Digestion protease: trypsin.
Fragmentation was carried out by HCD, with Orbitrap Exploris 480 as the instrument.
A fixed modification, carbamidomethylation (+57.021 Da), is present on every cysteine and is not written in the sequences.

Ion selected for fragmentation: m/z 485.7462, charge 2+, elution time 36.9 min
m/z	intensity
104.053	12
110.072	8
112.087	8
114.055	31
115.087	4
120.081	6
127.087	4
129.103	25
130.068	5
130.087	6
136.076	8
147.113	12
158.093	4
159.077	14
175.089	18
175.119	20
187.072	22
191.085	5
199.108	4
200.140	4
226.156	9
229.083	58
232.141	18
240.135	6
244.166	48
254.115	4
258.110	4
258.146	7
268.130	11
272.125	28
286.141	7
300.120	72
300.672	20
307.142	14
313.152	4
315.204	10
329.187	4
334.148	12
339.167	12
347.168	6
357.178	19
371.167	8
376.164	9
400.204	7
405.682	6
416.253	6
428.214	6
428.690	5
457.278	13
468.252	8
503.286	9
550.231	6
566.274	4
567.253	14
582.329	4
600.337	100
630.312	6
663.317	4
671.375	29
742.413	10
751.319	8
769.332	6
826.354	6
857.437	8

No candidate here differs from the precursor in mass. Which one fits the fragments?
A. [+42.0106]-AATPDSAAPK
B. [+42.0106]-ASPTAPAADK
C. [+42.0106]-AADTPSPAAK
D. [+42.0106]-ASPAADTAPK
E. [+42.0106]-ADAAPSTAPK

Candidate E.

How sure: confident
Fragment annotation: b1 at 114.055; y1-H2O at 129.103; y1-NH3 at 130.087; y1 at 147.113; int(DA-CO) at 159.077; int(DA) at 187.072; y2-H2O at 226.156; b2 at 229.083; int(AAP) at 240.135; y2 at 244.166; int(DAA) at 258.110; int(PST-H2O) at 268.130; a3 at 272.125; int(PST) at 286.141; b3 at 300.120; y6²⁺ at 300.672; y3 at 315.204; int(APST) at 357.178; y4 at 416.253; y5 at 503.286; y6-H2O at 582.329; y6 at 600.337; y7 at 671.375; y8 at 742.413; y9 at 857.437